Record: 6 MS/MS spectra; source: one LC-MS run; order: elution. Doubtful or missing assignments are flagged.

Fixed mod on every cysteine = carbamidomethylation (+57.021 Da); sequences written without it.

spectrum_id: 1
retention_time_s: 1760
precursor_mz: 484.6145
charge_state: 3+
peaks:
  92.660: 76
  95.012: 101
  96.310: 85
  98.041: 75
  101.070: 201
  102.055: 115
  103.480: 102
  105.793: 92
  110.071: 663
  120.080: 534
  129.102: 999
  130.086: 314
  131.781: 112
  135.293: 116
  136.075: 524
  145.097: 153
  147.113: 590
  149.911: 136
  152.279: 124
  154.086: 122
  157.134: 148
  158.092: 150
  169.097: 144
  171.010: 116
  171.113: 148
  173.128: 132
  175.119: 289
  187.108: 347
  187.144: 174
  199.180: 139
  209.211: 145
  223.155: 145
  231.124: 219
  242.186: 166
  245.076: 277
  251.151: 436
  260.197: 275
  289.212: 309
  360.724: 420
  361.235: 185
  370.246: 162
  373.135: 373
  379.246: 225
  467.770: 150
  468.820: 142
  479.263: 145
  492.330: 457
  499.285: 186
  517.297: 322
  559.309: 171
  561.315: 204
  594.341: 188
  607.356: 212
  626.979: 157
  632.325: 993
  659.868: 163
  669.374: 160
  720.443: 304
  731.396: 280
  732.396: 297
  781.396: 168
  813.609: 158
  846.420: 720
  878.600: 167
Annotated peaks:
- 147.113: y1 +K
- 260.197: y2 +L
- 517.297: y4 +EQ
- 632.325: y5 +D
- 731.396: y6 +V
- 846.420: y7 +D
- 669.374: y11(2+)
- 242.186: b2 +LK
- 379.246: b3 +H
- 492.330: b4 +I
- 720.443: b6 +ID
- 360.724: b6(2+)
- 467.770: b8(2+) +VD
- 129.102: y1-H2O
- 130.086: y1-NH3
- 370.246: y3-H2O
- 499.285: y4-H2O
- 361.235: b3-H2O
- 373.135: DEQ internal
- 479.263: HIID internal
- 101.070: immonium Q
- 102.055: immonium E
- 110.071: immonium H
- 732.396: y6 iso1
Possible sequences: {"LKHIIDVDEQLK at M+1": 0.99}
Formula: C65H111N17O20
Monoisotopic mass: 1449.8191 Da
Backbone bonds with an ion: 10 of 11

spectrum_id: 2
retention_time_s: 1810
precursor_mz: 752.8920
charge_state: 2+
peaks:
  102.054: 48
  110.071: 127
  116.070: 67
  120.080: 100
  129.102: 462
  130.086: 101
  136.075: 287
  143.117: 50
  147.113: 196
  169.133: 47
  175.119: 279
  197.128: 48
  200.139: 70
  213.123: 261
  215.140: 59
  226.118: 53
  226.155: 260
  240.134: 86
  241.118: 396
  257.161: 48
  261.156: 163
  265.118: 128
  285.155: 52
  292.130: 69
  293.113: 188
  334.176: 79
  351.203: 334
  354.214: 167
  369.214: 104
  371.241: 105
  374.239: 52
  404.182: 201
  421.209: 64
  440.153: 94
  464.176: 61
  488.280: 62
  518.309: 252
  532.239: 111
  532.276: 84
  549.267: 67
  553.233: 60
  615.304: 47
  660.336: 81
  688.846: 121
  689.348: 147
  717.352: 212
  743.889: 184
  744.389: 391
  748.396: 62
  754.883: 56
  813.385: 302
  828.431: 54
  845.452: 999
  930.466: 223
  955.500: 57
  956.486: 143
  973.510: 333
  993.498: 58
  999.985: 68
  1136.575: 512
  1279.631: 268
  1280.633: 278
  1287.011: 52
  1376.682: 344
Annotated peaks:
- 175.119: y1 +R
- 371.241: y3 +PV
- 518.309: y4 +F
- 748.396: y6 +TE
- 845.452: y7 +P
- 973.510: y8 +Q
- 1136.575: y9 +Y
- 1279.631: y10 +E[+14.0157]
- 1376.682: y11 +P
- 688.846: y11(2+)
- 226.155: b2 +KP
- 369.214: b3 +E[+14.0157]
- 532.276: b4 +Y
- 660.336: b5 +Q
- 257.161: y2-NH3
- 354.214: y3-NH3
- 828.431: y7-NH3
- 955.500: y8-H2O
- 956.486: y8-NH3
- 351.203: b3-H2O
- 421.209: b7-NH3(2+)
- 743.889: precursor-H2O(2+)
- 169.133: PV-CO internal
- 197.128: PV internal
- 213.123: PE[+14.0157]-CO internal
- 226.118: QP internal
- 241.118: PE[+14.0157] internal
- 292.130: YQ internal
- 404.182: PE[+14.0157]Y internal
- 532.239: PE[+14.0157]YQ internal
- 102.054: immonium E
- 120.080: immonium F
- 136.075: immonium Y
- 689.348: y11(2+) iso1
- 1280.633: y10 iso1
Possible sequences: {"KPE[+14.0157]YQPTEFPVR": 0.90}
Formula: C70H105N17O20
Monoisotopic mass: 1503.7722 Da
Backbone bonds with an ion: 9 of 11

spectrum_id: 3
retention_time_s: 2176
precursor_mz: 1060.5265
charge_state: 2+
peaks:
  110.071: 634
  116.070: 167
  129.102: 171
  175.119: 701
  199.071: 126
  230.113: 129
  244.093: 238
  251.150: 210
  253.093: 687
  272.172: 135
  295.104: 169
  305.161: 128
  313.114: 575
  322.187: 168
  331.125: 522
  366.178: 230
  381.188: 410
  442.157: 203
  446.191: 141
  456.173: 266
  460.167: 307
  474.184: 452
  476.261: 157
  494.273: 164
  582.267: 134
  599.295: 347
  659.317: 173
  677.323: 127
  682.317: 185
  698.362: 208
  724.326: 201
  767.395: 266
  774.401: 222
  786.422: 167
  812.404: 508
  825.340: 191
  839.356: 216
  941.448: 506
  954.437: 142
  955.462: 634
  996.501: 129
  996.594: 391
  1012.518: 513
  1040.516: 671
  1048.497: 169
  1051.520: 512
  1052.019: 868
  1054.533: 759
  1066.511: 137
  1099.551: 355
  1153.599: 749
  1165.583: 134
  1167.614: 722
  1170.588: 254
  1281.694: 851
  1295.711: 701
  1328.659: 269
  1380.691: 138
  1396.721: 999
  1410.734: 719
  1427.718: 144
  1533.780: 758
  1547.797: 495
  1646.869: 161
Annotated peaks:
- 175.119: y1 +R
- 322.187: y2 +F
- 599.295: y4 +NY
- 698.362: y5 +V
- 812.404: y6 +N
- 955.462: y7 +E[+14.0157]
- 1054.533: y8 +V
- 1167.614: y9 +L
- 1295.711: y10 +K
- 1410.734: y11 +D
- 1547.797: y12 +H
- 774.401: y12(2+)
- 331.125: b3 +ESN
- 460.167: b4 +E
- 825.340: b7 +LHD
- 1066.511: b9 +KL
- 1165.583: b10 +V
- 305.161: y2-NH3
- 582.267: y4-NH3
- 199.071: b2-H2O
- 313.114: b3-H2O
- 442.157: b4-H2O
- 1048.497: b9-H2O
- 1051.520: precursor-H2O(2+)
- 1052.019: precursor-NH3(2+)
- 244.093: NE internal
- 251.150: LH internal
- 253.093: HD internal
- 366.178: LHD internal
- 381.188: HDK internal
- 494.273: LHDK internal
- 110.071: immonium H
Possible sequences: {"ESNELHDKLVE[+14.0157]NVNYFR": 0.75, "ESNE[+14.0157]LHDKLVENVNYFR": 0.10}
These differ only in where the modification sits.

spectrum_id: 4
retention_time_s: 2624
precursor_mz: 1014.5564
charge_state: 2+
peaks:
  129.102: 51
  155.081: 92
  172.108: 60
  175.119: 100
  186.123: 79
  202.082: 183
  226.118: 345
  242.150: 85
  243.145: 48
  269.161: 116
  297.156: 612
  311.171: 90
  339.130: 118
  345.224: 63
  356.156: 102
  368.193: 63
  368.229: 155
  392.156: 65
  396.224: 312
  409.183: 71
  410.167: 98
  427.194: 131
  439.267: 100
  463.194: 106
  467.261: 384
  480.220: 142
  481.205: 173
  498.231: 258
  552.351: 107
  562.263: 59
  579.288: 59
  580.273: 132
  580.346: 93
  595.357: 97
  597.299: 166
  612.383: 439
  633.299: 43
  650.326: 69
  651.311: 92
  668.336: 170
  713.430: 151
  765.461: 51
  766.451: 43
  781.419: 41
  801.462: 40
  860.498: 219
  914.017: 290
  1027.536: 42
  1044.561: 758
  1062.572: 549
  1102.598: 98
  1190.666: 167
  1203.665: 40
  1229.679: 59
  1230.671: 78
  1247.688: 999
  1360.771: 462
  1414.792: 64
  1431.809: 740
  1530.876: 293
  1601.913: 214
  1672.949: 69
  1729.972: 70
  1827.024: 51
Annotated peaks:
- 175.119: y1 +R
- 345.224: y3 +GL
- 612.383: y6 +PGL
- 713.430: y7 +T
- 860.498: y8 +F
- 1062.572: y9 +W[+15.9949]
- 1190.666: y10 +K
- 1247.688: y11 +G
- 1360.771: y12 +I
- 1431.809: y13 +A
- 1530.876: y14 +V
- 1601.913: y15 +A
- 801.462: y15(2+)
- 1672.949: y16 +A
- 1729.972: y17 +G
- 1827.024: y18 +P
- 914.017: y18(2+)
- 202.082: b2 +SN
- 356.156: b4 +PG
- 427.194: b5 +A
- 498.231: b6 +A
- 597.299: b7 +V
- 668.336: b8 +A
- 781.419: b9 +I
- 595.357: y6-NH3
- 1044.561: y9-H2O
- 1229.679: y11-H2O
- 1230.671: y11-NH3
- 1414.792: y13-NH3
- 339.130: b4-NH3
- 409.183: b5-H2O
- 410.167: b5-NH3
- 480.220: b6-H2O
- 481.205: b6-NH3
- 579.288: b7-H2O
- 580.273: b7-NH3
- 650.326: b8-H2O
- 651.311: b8-NH3
- 155.081: PG internal
- 186.123: GK internal
- 226.118: PGA internal
- 242.150: AAV internal
- 297.156: PGAA internal
- 396.224: PGAAV internal
- 467.261: PGAAVA internal
Possible sequences: {"SNPGAAVAIGKW[+15.9949]FTPGLGLR": 0.90}
Formula: C93H146N26O25
Monoisotopic mass: 2027.0952 Da
Backbone bonds with an ion: 15 of 19

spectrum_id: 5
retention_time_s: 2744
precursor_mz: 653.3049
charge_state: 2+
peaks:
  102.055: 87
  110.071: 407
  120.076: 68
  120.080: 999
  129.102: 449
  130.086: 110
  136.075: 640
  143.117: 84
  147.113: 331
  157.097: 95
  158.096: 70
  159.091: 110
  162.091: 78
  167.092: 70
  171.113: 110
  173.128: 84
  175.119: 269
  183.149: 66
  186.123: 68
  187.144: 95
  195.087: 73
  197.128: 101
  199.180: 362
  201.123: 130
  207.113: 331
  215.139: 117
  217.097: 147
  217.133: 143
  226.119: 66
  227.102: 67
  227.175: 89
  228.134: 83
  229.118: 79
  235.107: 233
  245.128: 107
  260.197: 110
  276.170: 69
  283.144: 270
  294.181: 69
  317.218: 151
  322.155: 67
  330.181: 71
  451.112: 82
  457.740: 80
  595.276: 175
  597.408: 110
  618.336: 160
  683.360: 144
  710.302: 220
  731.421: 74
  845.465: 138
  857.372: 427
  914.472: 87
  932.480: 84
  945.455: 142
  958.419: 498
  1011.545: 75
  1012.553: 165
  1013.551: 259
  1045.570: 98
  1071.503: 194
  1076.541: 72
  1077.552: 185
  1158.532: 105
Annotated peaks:
- 147.113: y1 +K
- 260.197: y2 +L
- 317.218: y3 +G
- 595.276: y5 +M[+31.9898]D
- 710.302: y6 +D
- 857.372: y7 +F
- 958.419: y8 +T
- 1071.503: y9 +L
- 1158.532: y10 +S
- 235.107: b2 +FS
- 129.102: y1-H2O
- 130.086: y1-NH3
- 217.097: b2-H2O
- 330.181: b3-H2O
- 207.113: a2
- 451.112: DM[+31.9898]DG internal
- 120.080: immonium F
Possible sequences: {"FSLTFDM[+31.9898]DGLK": 0.90}
Formula: C58H88N12O20S
Monoisotopic mass: 1304.5959 Da
Backbone bonds with an ion: 9 of 10

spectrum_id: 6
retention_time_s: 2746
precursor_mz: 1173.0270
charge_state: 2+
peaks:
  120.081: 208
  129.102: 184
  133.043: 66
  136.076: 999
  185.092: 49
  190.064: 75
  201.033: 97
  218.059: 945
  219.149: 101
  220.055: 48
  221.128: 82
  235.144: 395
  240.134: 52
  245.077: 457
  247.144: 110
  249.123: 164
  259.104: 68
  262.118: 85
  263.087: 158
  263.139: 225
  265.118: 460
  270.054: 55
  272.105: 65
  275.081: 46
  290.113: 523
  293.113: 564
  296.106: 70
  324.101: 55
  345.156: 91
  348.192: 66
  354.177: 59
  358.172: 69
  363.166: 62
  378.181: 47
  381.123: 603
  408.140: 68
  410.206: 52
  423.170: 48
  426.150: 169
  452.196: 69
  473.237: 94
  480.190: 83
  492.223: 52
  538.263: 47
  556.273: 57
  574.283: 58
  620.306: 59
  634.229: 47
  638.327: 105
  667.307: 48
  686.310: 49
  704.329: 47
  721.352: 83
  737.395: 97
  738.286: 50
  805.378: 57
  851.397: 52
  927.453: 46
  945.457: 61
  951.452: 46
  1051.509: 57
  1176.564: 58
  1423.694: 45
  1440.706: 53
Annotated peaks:
- 263.087: y2 +ED
- 426.150: y3 +Y
- 218.059: b2 +GC
- 381.123: b3 +Y
- 480.190: b4 +V
- 738.286: b7 +GNS
- 245.077: y2-H2O
- 408.140: y3-H2O
- 634.229: b6-NH3
- 190.064: a2
- 452.196: a4
- 219.149: FV-CO internal
- 221.128: FT-CO internal
- 235.144: YV-CO internal
- 247.144: FV internal
- 249.123: FT internal
- 259.104: GNS internal
- 262.118: NF internal
- 263.139: YV internal
- 265.118: YE-CO internal
- 293.113: YE internal
- 296.106: CY-CO internal
- 324.101: CY internal
- 345.156: NFT-H2O internal
- 348.192: TFV internal
- 358.172: VGNS internal
- 363.166: NFT internal
- 410.206: FVY internal
- 423.170: CYV internal
- 473.237: TEKN internal
- 120.081: immonium F
- 133.043: immonium C(cam)
- 136.076: immonium Y
Possible sequences: {"GCYVGNSLTTEKNFTFVYED at M+1": 0.85}
Formula: C104H150N24O36S
Monoisotopic mass: 2343.0365 Da
Backbone bonds with an ion: 6 of 19

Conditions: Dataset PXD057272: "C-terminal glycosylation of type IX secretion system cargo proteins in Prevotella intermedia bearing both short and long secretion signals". The sample comes from Prevotella intermedia ATCC 25611 = DSM 20706. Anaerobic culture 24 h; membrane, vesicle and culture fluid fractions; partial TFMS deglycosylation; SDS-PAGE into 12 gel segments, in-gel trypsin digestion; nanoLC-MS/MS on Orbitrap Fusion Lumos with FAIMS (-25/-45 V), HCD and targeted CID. Digestion: trypsin. The instrument was Orbitrap Fusion Lumos.